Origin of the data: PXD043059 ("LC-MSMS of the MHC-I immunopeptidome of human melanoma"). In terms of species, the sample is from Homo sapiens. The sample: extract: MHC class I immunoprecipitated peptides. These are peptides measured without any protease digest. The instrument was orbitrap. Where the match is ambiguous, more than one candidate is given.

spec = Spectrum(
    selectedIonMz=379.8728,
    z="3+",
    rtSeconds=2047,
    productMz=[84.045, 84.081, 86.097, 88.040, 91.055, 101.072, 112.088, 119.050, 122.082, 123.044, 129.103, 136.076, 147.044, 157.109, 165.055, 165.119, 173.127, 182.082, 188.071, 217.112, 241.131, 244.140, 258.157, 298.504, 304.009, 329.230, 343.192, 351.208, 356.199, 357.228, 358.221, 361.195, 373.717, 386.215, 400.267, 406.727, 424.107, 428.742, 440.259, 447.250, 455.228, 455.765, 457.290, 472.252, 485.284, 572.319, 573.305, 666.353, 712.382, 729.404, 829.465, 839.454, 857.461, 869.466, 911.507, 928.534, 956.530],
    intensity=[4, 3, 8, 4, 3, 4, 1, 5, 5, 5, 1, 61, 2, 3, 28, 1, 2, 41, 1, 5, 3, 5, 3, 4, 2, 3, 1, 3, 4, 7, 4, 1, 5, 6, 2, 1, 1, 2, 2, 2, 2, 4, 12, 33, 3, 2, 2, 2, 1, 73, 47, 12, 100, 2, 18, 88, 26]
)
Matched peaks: y1 +Y at 182.082, y5 at 666.353, b2 +RS at 244.140, b3 +L at 357.228, b4 +D at 472.252, b5 +T at 573.305, b6 +R at 729.404, b7 +Q at 857.461, b8 +V at 956.530, b4-NH3 at 455.228, b6-NH3 at 712.382, b6-H2O++ at 356.199, b7-H2O at 839.454, a3 at 329.230, a7 at 829.465, a8 at 928.534, internal TR at 258.157, internal TRQ at 386.215, internal TRQV at 485.284, immonium Q-NH3 at 84.045, immonium L/I at 86.097, immonium D at 88.040, immonium Q at 101.072, immonium R-NH3 at 112.088, immonium Y at 136.076
Sequence: RSLDTRQVY
Posterior probability: 0.99
Competing matches: none
Mods: none
Elemental formula: C48H80N16O16
Calculated mass: 1136.5938 Da
Error: +2.4 ppm
Backbone bonds with an ion: 7 of 8
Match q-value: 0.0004
From protein: Diphthine--ammonia ligase (DPH6, Q7L8W6)
Residues: 77-85
Species: Homo sapiens
Precursor neutral mass: 1136.597 Da
Order taken from the database: R1-S2